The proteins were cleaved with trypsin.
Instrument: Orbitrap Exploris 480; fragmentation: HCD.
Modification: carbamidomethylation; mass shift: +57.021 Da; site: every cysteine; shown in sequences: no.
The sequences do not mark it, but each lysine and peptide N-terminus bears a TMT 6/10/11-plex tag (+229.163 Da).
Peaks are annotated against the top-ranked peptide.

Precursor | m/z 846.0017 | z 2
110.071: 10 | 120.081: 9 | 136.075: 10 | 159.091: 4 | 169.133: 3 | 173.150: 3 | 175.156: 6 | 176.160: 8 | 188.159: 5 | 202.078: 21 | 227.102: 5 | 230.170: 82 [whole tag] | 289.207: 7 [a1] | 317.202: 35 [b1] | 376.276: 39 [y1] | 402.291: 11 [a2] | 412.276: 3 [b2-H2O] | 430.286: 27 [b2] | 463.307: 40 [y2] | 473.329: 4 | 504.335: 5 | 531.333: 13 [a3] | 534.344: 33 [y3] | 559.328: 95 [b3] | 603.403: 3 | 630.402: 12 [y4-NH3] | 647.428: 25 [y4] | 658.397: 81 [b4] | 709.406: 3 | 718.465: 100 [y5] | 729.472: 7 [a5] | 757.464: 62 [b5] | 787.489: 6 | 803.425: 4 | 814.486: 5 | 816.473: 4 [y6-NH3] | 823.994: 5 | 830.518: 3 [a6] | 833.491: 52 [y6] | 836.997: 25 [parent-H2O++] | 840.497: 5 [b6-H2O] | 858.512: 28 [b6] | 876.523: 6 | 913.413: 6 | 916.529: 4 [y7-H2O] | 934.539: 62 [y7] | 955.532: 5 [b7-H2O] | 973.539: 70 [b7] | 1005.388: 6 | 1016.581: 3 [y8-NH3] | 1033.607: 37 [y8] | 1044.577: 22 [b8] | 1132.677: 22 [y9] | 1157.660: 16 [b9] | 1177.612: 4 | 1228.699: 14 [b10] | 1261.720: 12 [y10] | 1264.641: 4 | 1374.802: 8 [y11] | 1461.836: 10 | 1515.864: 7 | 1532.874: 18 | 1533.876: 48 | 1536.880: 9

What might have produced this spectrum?
SLEVVTDALASK
Assignment confidence: secure, 99%
Alternative assignments: n/a

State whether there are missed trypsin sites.
None were missed.

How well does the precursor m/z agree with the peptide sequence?
That is an error of -1.8 ppm, since the calculated m/z is 846.0032.